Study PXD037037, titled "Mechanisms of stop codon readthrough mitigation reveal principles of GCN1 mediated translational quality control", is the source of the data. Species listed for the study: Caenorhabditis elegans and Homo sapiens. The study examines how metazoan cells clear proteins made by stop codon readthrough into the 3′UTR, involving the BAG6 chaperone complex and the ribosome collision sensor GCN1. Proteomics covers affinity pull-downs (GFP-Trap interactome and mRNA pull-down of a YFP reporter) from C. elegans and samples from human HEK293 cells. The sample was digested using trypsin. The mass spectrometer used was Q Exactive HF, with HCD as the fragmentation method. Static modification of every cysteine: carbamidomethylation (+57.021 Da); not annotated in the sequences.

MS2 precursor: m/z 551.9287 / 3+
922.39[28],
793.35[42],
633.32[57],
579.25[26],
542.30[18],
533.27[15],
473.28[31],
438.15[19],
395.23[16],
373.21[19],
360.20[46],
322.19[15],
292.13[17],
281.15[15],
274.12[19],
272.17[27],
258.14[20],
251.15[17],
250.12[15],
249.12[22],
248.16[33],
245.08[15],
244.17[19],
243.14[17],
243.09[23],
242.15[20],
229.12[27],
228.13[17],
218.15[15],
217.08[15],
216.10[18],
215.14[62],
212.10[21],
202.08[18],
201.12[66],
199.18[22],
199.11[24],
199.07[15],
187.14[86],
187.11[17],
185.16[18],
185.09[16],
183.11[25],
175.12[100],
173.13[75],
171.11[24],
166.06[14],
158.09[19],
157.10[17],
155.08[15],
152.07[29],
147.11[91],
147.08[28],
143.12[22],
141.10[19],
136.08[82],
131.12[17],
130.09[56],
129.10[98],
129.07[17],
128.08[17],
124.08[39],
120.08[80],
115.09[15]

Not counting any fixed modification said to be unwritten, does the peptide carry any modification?
No modification to report.

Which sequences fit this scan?
* SRDGYVDEVCLGQR (99%)

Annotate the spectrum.
| m/z | ion |
|---|---|
| 175.12 | y1+ |
| 136.08 | imm(Y) |
| 633.32 | y5+ |
| 360.20 | y3+ |
| 793.35 | b7+ |
| 473.28 | y4+ |
| 922.39 | b8+ |
| 579.25 | b5+ |
| 158.09 | y1-NH3+ |

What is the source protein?
Amiloride-sensitive sodium channel (del-6, Q8MPW0, Caenorhabditis elegans), residues 302 to 315.

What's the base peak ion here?
Ion y1+ is the peak at m/z 175.12: the last residue (R), charge 1+.

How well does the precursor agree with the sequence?
+4.0 ppm, based on a calculated m/z of 551.9265.

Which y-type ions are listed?
y1, y3, y4 and y5.